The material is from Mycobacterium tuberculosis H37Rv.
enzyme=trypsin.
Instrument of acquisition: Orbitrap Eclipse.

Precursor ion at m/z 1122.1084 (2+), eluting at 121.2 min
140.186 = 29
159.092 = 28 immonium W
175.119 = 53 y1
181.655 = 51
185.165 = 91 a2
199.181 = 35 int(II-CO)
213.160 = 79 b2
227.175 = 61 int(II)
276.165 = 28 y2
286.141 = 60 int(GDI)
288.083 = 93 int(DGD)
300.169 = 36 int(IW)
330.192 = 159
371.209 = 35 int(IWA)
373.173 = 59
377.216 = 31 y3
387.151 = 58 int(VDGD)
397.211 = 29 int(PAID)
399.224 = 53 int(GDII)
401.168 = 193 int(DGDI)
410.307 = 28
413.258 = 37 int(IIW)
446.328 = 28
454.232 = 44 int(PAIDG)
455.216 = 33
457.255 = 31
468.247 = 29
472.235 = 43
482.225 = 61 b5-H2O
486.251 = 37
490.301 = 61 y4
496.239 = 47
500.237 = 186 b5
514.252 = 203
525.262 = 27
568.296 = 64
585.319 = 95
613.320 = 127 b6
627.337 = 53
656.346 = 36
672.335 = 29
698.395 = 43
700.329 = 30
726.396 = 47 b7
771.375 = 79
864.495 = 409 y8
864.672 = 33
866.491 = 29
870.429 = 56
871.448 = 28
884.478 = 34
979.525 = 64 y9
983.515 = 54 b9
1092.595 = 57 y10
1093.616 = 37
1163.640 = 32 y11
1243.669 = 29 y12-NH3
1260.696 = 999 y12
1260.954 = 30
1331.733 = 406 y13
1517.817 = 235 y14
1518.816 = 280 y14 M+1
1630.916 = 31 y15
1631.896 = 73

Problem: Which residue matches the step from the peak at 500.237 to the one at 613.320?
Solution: A gap of 113.083 fits leucine or isoleucine (L/I), residue mass 113.084.

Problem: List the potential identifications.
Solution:
#1 LVDGDIIWAPAIDGAFVLTTR (0.99)

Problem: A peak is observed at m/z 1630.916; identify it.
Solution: You are looking at y15 at m/z 1630.916, which corresponds to the last 15 residues (IWAPAIDGAFVLTTR), charge 1+.